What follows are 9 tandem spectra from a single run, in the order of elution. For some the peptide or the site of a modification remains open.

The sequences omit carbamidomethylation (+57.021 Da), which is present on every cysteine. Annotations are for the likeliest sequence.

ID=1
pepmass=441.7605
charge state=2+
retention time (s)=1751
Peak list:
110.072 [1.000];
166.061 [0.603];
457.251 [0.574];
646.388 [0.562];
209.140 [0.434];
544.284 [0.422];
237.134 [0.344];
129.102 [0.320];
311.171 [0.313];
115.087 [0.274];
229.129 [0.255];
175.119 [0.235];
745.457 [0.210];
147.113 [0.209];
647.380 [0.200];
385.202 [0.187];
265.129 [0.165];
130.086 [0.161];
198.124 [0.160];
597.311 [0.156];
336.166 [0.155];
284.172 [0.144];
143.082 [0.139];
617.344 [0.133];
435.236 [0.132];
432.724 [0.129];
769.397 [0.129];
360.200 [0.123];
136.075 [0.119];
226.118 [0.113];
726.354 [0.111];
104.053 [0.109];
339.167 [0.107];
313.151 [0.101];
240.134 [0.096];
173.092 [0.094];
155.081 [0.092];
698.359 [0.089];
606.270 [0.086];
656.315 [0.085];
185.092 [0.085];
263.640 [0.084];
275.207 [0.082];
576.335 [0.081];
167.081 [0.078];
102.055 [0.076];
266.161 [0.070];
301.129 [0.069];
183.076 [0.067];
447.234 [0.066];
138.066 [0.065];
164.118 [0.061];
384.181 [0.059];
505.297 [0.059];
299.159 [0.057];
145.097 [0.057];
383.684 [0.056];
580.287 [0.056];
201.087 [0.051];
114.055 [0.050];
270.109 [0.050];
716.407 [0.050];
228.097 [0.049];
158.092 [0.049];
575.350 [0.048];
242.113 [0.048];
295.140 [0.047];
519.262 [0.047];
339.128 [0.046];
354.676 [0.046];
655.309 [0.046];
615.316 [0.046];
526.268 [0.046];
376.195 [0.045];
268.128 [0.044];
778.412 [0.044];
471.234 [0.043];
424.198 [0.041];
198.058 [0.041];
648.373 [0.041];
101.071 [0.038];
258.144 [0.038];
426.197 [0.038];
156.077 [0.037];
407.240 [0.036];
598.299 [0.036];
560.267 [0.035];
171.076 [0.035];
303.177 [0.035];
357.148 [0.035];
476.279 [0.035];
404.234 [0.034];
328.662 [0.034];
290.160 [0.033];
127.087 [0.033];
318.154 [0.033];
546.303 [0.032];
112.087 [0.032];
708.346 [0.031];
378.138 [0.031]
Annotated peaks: y1 at 175.119, y4 at 476.279, y5 at 575.350, y6 at 646.388, y7 at 745.457, b2 at 237.134, b4 at 407.240, y1-NH3 at 158.092, b3-H2O at 290.160, a2 at 209.140, imm. H at 110.072, imm. R-NH3 at 112.087
Rank 1: HVAVTVTR
Chance of being right: 0.99

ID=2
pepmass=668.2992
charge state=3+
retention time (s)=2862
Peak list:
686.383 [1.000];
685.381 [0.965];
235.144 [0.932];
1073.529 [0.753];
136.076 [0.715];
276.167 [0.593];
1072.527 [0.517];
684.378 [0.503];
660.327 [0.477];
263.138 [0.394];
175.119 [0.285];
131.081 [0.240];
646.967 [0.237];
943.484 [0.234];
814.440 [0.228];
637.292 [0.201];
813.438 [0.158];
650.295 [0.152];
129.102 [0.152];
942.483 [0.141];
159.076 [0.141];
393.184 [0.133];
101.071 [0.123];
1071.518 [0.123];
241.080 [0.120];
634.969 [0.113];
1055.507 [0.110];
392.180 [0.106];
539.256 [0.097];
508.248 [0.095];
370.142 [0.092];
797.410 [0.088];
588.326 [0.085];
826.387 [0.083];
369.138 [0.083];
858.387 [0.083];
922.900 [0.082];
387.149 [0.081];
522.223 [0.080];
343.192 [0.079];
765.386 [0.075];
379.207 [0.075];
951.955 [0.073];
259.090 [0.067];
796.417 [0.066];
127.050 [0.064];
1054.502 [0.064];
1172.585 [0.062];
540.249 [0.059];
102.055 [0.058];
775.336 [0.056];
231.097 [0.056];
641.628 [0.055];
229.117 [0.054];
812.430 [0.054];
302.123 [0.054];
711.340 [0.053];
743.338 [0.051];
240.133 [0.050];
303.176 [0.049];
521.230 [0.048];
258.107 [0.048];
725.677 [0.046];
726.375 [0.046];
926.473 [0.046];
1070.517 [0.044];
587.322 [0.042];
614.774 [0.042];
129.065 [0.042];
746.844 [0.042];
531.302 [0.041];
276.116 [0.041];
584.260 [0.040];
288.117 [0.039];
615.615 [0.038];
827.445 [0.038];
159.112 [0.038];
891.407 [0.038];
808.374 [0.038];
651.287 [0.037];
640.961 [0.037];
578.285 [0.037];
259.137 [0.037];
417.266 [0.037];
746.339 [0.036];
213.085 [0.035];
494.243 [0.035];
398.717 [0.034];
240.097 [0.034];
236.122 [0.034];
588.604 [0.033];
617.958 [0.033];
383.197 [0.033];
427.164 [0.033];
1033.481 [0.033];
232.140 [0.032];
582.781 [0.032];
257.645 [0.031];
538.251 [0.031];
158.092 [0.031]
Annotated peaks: y1 at 175.119, y2 at 232.140, y3 at 379.207, y4 at 508.248, y5 at 637.292, y6 at 765.386, y6^2 at 383.197, y10^2 at 614.774, y12^2 at 743.338, y14^2 at 858.387, y15^2 at 922.900, b2 at 159.076, b3 at 288.117, b7 at 775.336, y1-NH3 at 158.092, y9-H2O^2 at 540.249, y12-CH4SO^2 at 711.340, y14-CH4SO^2 at 826.387, a2 at 131.081, precursor-CH4SO^3 at 646.967, imm. E at 102.055
Rank 1: SAETEKEMANM(+15.99)KEEFGR
Chance of being right: 0.55
Close rivals: SAETEKEM(+15.99)ANMKEEFGR (0.35)
Positional isomers that this scan does not fully resolve.
Apparently also in the isolation window: YVEEQPGNLQR [z=2] - b2 at 263.138, y2 at 303.176, b3 at 392.180, y5 at 587.322, y6 at 684.378, y7 at 812.430, y9 at 1070.517

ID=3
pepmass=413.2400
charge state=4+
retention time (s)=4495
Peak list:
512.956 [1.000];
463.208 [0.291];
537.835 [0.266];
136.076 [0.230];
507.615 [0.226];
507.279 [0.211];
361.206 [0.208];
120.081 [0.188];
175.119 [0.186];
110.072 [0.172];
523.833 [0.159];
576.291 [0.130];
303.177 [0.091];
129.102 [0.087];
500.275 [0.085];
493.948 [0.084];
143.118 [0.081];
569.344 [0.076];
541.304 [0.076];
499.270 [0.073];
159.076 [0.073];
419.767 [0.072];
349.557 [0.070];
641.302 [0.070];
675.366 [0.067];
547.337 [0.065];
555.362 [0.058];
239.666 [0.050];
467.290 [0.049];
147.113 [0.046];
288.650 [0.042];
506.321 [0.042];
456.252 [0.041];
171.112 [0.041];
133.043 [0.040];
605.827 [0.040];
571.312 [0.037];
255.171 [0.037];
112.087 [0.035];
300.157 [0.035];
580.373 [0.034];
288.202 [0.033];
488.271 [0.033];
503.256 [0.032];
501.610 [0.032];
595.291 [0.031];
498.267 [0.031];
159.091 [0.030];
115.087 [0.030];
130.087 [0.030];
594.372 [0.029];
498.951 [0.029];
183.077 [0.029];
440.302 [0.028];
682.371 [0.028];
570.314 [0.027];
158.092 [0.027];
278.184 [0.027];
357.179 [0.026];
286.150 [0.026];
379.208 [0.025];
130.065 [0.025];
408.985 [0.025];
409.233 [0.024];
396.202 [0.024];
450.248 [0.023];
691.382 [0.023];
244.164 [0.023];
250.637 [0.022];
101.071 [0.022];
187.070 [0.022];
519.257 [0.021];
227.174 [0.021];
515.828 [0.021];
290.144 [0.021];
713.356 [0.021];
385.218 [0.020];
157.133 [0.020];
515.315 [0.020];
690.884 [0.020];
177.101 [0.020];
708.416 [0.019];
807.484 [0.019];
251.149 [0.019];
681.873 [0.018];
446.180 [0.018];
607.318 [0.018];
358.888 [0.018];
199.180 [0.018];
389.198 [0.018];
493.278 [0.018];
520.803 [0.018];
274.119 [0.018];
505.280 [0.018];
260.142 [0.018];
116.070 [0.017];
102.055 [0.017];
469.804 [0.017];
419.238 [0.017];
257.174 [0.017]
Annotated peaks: y1 at 175.119, y2 at 303.177, y3 at 463.208, y4 at 576.291, y4^2 at 288.650, y5 at 713.356, y5^2 at 357.179, y8^2 at 541.304, y8^3 at 361.206, y9^2 at 605.827, y10^3 at 456.252, y11^3 at 493.948, y12^3 at 512.956, b2 at 171.112, b4 at 440.302, b5 at 569.344, b7^2 at 419.767, b9^2 at 537.835, b9^3 at 358.888, b10^2 at 594.372, y1-NH3 at 158.092, y2-NH3 at 286.150, y3-NH3 at 446.180, y10-NH3^2 at 675.366, a2 at 143.118, precursor-NH3^4 at 408.985, HL internal at 251.149, IRVH internal at 506.321, imm. Q at 101.071, imm. E at 102.055, imm. H at 110.072, imm. R-NH3 at 112.087, imm. C(cam) at 133.043, precursor-NH3^4 M+1 at 409.233
Rank 1: LGLREIRVHLCQR
Chance of being right: 0.99

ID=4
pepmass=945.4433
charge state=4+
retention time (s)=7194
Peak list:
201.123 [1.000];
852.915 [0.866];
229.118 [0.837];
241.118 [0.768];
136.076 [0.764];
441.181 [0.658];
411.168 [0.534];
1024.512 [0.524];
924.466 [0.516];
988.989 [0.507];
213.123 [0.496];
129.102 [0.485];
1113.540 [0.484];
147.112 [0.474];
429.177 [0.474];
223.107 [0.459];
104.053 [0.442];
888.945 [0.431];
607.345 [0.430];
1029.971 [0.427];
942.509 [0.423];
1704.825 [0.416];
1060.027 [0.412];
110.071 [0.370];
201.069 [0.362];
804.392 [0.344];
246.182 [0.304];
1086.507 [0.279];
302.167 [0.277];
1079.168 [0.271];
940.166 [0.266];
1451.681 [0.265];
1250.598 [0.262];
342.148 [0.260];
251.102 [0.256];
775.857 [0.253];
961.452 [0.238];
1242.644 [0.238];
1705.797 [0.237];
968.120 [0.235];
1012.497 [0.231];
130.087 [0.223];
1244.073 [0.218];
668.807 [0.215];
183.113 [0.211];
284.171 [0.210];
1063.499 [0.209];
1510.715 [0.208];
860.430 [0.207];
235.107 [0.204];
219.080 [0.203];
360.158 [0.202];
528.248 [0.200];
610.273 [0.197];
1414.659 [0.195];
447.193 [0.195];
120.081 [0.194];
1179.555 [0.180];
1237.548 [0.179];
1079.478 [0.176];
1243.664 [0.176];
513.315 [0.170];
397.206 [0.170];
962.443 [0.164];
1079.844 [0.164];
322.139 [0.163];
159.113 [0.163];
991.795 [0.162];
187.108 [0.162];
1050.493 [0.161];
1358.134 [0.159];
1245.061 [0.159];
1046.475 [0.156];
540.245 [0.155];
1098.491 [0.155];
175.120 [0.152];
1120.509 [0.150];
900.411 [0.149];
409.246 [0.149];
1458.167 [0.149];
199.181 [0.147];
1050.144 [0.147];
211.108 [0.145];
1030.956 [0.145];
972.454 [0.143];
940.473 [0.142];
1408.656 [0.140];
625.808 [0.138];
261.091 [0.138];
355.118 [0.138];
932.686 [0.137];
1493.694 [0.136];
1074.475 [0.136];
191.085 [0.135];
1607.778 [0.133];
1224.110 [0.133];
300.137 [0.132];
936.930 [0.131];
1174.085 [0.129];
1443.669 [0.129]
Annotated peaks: y1 at 147.112, y2 at 246.182, y3 at 409.246, y5 at 607.345, y8 at 1012.497, y9 at 1113.540, y10 at 1250.598, y10^2 at 625.808, y12 at 1510.715, y13 at 1607.778, y13^2 at 804.392, y14 at 1704.825, y14^2 at 852.915, y16^2 at 961.452, y17^2 at 1029.971, y20^2 at 1244.073, y24^2 at 1451.681, y24^3 at 968.120, y25^3 at 991.795, b2 at 229.118, b3 at 360.158, b4 at 447.193, b19^2 at 1086.507, y1-H2O at 129.102, y1-NH3 at 130.087, y12-NH3 at 1493.694, b2-H2O at 211.108, b3-H2O at 342.148, b4-H2O at 429.177, b5-H2O at 528.248, a2 at 201.123, SV-CO internal at 159.113, SV internal at 187.108, MS-CO internal at 191.085, MS-H2O internal at 201.069, MS internal at 219.080, YA internal at 235.107, YAS internal at 322.139, HGC internal at 355.118, imm. M at 104.053, imm. H at 110.071, imm. F at 120.081, imm. Y at 136.076
Rank 1: EVMSVPYASTNLEWLHGCPPPYHTFEEPTYVK
Chance of being right: 0.99

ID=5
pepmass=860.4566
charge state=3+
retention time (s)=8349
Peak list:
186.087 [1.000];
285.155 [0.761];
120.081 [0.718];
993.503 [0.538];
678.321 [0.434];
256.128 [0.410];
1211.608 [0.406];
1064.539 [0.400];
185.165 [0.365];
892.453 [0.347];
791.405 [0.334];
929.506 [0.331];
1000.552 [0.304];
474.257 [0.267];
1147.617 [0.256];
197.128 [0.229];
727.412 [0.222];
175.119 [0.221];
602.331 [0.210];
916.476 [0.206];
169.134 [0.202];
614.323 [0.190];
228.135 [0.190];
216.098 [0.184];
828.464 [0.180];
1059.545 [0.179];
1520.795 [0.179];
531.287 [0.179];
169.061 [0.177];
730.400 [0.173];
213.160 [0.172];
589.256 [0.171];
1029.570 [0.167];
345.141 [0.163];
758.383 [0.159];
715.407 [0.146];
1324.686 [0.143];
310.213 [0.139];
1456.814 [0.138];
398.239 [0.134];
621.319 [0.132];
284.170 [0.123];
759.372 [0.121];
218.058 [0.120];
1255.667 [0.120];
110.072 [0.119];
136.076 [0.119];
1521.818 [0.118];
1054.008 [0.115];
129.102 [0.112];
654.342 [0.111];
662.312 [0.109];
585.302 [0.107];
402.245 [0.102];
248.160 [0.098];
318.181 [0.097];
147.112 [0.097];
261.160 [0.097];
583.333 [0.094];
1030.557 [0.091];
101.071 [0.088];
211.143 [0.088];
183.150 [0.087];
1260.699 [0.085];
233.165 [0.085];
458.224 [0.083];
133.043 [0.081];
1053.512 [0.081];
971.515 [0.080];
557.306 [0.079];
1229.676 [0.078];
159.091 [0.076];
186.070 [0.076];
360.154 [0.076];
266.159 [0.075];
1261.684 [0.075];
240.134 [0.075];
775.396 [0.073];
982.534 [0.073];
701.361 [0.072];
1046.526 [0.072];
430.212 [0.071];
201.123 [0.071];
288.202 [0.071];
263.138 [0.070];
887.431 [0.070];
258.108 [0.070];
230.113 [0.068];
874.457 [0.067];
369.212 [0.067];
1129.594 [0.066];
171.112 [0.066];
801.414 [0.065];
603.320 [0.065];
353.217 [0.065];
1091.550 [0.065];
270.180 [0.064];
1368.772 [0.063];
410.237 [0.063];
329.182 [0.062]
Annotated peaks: y1 at 175.119, y2 at 288.202, y3 at 402.245, y4 at 531.287, y5 at 678.321, y6 at 791.405, y7 at 892.453, y8 at 993.503, y9 at 1064.539, y10 at 1211.608, y11 at 1324.686, b2 at 186.087, b3 at 285.155, b4 at 398.239, b6 at 602.331, b7 at 715.407, b10 at 1059.545, b12 at 1255.667, y5-CH4SO at 614.323, y6-CH4SO at 727.412, y8-CH4SO at 929.506, y9-H2O at 1046.526, y11-CH4SO at 1260.699, y11-NH3^2 at 654.342, y13-CH4SO at 1456.814, b2-NH3 at 169.061, b6-NH3 at 585.302, PV-CO internal at 169.134, IG internal at 171.112, VI-CO internal at 185.165, PV internal at 197.128, IS internal at 201.123, VI internal at 213.160, SQ internal at 216.098, QV internal at 228.135, QE-CO internal at 230.113, FI-CO internal at 233.165, QE internal at 258.108, FI internal at 261.160, VIG internal at 270.180, PVL internal at 310.213, IGF internal at 318.181, ISQ internal at 329.182, SQE internal at 345.141, ISQE internal at 458.224, imm. Q at 101.071, imm. F at 120.081
Rank 1: GQVIGFISQEPVLFATTIM(+15.99)ENIR
Chance of being right: 0.99

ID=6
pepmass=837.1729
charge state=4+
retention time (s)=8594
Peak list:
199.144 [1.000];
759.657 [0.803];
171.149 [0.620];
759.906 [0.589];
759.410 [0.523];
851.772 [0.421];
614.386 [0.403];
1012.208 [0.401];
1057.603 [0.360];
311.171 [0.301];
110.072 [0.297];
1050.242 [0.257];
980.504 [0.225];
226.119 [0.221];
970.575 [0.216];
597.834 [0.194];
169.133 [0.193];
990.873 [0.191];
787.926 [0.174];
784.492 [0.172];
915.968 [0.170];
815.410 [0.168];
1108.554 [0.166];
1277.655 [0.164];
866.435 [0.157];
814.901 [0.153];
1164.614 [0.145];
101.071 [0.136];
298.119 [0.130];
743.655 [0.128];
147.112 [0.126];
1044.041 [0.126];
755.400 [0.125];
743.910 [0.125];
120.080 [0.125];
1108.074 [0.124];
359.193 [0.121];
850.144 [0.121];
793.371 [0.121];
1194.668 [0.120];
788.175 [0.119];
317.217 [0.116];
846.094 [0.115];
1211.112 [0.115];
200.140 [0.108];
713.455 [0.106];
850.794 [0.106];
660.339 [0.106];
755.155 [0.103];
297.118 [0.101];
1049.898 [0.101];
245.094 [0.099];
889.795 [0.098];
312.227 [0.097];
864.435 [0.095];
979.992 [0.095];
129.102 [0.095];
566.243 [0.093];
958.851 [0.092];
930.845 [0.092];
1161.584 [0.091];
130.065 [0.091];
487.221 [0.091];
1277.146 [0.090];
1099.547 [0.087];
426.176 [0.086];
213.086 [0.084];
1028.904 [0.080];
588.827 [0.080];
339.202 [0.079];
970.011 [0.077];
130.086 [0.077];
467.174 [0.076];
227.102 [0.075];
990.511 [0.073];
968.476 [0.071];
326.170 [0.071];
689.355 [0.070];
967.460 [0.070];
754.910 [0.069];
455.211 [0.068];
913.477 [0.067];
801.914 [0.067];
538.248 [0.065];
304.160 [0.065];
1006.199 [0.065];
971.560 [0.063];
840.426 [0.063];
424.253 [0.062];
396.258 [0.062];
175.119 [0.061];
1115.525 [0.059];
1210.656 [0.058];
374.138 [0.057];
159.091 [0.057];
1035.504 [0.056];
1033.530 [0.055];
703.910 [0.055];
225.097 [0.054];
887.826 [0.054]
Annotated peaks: y1 at 175.119, y2 at 304.160, y5 at 660.339, y13^2 at 801.914, y14^2 at 866.435, y15^2 at 915.968, y16^2 at 979.992, y17^2 at 1044.041, y19^2 at 1164.614, y21^2 at 1277.146, y21^3 at 851.772, b4 at 467.174, b5 at 566.243, b7 at 793.371, y4-NH3 at 487.221, y17-NH3^2 at 1035.504, y18-NH3^2 at 1099.547, b22-NH3^2 at 1277.655, a2 at 213.086, a5 at 538.248, imm. Q at 101.071, imm. H at 110.072
Rank 1: (-17.03)-QEEPVNIPQLQQQVETLYHSLLDRAEER
Chance of being right: 0.90
Apparently also in the isolation window: VVLPM(+15.99)ELPIRMLISSEDVLHSWAVPSLGLK [z=4] - y1 at 147.112, b2 at 199.144, b3 at 312.227, y3 at 317.217, y6 at 614.386, y7 at 713.455, y8 at 784.492, y9 at 970.575, y10 at 1057.603, y11 at 1194.668

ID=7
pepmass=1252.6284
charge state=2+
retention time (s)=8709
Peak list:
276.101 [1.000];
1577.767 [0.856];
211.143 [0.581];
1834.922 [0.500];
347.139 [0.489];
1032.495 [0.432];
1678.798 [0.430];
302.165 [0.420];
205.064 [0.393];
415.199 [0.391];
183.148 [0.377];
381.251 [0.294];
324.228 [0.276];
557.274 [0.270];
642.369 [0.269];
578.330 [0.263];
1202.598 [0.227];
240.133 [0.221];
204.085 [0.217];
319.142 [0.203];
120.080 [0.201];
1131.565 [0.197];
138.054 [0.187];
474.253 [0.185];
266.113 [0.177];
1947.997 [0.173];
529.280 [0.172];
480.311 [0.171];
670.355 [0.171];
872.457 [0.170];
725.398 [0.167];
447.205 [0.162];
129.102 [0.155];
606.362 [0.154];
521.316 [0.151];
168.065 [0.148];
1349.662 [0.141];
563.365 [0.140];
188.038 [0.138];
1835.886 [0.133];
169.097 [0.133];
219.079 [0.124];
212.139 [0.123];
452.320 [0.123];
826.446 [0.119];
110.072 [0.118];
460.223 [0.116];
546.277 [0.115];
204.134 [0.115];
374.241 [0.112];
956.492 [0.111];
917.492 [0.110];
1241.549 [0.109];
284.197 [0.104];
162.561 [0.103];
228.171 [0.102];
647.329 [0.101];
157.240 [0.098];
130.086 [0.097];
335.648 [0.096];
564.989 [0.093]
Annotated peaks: y2 at 204.134, y4 at 374.241, y5 at 521.316, y6 at 578.330, y7 at 725.398, y8 at 872.457, y9 at 1032.495, y10 at 1131.565, y11 at 1202.598, y12 at 1349.662, y14 at 1577.767, y15 at 1678.798, y17 at 1834.922, y18 at 1947.997, b2 at 205.064, b3 at 276.101, b4 at 347.139, b6 at 557.274, b7 at 670.355, b9 at 826.446, y1-H2O at 129.102, y1-NH3 at 130.086, b7-CH4SO at 606.362, a4 at 319.142, a6 at 529.280, a7 at 642.369, AP internal at 169.097, PI-CO internal at 183.148, PI internal at 211.143, M(+15.99)A internal at 219.079, AAP internal at 240.133, IIG internal at 284.197, PII internal at 324.228, PIIG internal at 381.251, PMFA internal at 447.205, PMFAV internal at 546.277, imm. F at 120.080
Rank 1: GM(+15.99)AAPIIGVTPMFAVCFFGFGLGK
Chance of being right: 0.99

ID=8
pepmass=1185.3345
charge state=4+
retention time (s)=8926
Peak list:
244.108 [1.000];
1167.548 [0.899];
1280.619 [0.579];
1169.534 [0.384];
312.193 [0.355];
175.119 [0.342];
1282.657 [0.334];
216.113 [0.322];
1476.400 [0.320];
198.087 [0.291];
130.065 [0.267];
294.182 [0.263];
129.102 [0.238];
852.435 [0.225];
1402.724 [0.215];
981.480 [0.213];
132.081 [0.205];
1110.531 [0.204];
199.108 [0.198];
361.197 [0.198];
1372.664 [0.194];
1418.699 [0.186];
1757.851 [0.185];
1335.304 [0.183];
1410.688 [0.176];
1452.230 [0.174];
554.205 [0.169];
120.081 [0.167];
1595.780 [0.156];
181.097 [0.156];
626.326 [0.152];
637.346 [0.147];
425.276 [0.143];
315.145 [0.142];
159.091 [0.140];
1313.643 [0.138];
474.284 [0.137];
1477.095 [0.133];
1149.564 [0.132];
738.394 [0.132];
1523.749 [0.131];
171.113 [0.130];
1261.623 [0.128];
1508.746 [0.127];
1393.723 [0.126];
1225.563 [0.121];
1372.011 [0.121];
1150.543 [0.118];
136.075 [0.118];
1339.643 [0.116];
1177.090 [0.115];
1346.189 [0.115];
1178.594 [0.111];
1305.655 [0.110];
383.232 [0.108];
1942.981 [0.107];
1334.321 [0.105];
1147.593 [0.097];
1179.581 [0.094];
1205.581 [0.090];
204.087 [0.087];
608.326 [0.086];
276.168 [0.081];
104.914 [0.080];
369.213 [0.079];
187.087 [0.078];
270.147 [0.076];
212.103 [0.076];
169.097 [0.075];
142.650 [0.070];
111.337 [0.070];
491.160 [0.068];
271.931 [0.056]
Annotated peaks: y1 at 175.119, y2 at 361.197, y3 at 474.284, y4 at 637.346, y5 at 738.394, y6 at 852.435, y7 at 981.480, y8 at 1110.531, y9 at 1167.548, y10 at 1280.619, y11 at 1393.723, y14 at 1757.851, b2 at 244.108, b3 at 315.145, b6 at 626.326, b35^3 at 1334.321, b6-H2O at 608.326, a2 at 216.113, AP internal at 169.097, IG internal at 171.113, PT-H2O internal at 181.097, PT internal at 199.108, APT internal at 270.147, PTL-H2O internal at 294.182, PTL internal at 312.193, APTL internal at 383.232, PTLI internal at 425.276, imm. F at 120.081, imm. Y at 136.075, imm. W at 159.091
Rank 1: GWAPTLIGYSM(+15.99)QGLCKFGFYEVFKALYSNILGEENTYLWR
Chance of being right: 0.90

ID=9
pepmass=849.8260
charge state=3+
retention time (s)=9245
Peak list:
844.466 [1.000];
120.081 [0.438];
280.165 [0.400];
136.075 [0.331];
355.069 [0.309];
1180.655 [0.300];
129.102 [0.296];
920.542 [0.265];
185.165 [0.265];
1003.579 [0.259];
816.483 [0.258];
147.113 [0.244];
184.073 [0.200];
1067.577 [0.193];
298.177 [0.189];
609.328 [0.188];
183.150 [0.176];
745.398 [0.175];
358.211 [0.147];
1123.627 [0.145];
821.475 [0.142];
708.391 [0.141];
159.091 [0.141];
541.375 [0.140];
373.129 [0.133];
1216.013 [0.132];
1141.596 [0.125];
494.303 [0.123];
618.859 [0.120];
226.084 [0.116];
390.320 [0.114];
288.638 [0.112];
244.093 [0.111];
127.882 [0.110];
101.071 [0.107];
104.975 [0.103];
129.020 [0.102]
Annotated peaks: y1 at 147.113, y5 at 609.328, y6 at 708.391, y7 at 821.475, y8 at 920.542, y9 at 1067.577, y10 at 1180.655, b7 at 745.398, b8 at 844.466, y1-H2O at 129.102, y9-CH4SO at 1003.579, b2-NH3^2 at 120.081, b11-H2O at 1123.627, b12-H2O^2 at 618.859, PIS-H2O internal at 280.165, PIS internal at 298.177
Rank 1: RVIGDFGVPISILIM(+15.99)VLVDSFIK
Chance of being right: 0.90

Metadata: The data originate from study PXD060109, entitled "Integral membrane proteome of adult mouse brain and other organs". The sample was prepared from Mus musculus. Sample details: genotype: wild type; material: heart; extract: integral membrane fraction (carbonate-extracted); time: adult. The enzyme used for digestion was trypsin.